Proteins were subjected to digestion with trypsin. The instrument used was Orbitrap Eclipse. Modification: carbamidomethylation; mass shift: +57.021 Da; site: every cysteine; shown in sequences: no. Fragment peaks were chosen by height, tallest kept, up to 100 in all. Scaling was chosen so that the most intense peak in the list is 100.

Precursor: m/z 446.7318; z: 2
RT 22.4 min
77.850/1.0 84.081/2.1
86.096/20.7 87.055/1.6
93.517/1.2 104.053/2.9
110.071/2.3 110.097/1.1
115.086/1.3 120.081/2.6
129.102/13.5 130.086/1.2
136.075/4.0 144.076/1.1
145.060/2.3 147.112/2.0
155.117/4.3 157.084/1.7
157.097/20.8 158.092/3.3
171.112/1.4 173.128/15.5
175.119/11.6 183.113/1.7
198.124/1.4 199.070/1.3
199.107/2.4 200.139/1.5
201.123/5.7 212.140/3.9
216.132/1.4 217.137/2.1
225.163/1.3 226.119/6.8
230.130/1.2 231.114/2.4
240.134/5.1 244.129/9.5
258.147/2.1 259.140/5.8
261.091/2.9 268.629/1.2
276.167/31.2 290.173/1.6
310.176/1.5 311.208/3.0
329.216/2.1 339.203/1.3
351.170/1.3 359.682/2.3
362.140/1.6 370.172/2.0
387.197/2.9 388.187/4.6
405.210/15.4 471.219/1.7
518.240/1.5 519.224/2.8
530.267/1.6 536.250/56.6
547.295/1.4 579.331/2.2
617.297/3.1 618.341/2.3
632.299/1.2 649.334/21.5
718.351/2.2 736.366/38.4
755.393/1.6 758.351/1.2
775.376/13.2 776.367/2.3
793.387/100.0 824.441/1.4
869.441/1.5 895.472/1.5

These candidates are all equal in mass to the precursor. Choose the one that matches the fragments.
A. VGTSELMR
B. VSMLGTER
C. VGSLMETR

Answer: C

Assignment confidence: confident, 99%
Marked peaks:
175.119: y1
276.167: y2
405.210: y3
536.250: y4
268.629: y4^2
649.334: y5
736.366: y6
793.387: y7
157.097: b2
244.129: b3
617.297: b6
158.092: y1-NH3
259.140: y2-NH3
387.197: y3-H2O
388.187: y3-NH3
518.240: y4-H2O
519.224: y4-NH3
359.682: y6-H2O^2
775.376: y7-H2O
776.367: y7-NH3
226.119: b3-H2O
339.203: b4-H2O
129.102: a2
216.132: a3
145.060: int GS
173.128: int SL-CO
183.113: int SL-H2O
201.123: int SL
240.134: int GSL-H2O
258.147: int GSL
261.091: int ME
362.140: int MET
86.096: L/I immonium
104.053: M immonium